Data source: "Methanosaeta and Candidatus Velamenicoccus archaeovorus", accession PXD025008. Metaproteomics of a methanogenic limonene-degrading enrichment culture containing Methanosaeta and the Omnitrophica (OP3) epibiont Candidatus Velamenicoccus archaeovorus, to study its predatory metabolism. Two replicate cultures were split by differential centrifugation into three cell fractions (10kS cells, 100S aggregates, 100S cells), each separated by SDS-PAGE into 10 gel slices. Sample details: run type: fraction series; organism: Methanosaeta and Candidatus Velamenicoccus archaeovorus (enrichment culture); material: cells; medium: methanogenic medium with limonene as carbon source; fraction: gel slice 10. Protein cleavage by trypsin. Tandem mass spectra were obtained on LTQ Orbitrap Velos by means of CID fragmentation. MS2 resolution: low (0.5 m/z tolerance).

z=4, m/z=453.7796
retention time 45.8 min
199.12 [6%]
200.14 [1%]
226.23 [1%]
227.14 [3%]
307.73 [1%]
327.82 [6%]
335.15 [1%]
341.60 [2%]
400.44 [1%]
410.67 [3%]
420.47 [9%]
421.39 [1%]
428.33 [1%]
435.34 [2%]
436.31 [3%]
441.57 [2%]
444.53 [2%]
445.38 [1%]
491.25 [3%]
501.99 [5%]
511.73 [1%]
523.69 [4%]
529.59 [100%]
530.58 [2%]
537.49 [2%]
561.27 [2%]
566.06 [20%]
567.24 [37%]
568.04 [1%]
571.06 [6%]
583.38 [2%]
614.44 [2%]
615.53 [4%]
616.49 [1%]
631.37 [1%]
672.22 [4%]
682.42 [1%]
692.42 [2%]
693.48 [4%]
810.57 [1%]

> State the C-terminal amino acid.
K = lysine.

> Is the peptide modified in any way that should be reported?
Nope.

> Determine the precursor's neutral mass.
Take the m/z, subtract 1.00728, multiply what remains by 4, and you get 1811.089 Da.

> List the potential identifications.
LIDKLVGAYPKPSLVAK (near certain, 99%)

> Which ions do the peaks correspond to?
a2 at 199.12, b2 at 227.14, y12(3+) at 410.67, y8(2+) at 420.47, y14(3+) at 491.25, y9(2+) at 501.99, y15(3+) at 529.59, y10(2+) at 537.49, y11(2+) at 566.06, y16(3+) at 567.24, y6 at 614.44, y12(2+) at 615.53, y13(2+) at 672.22

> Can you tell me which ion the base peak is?
The annotation at m/z 529.59 is y15(3+), which stands for the last 15 residues (DKLVGAYPKPSLVAK), charge 3+.

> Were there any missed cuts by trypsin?
Yes; the enzyme missed 1, after K4.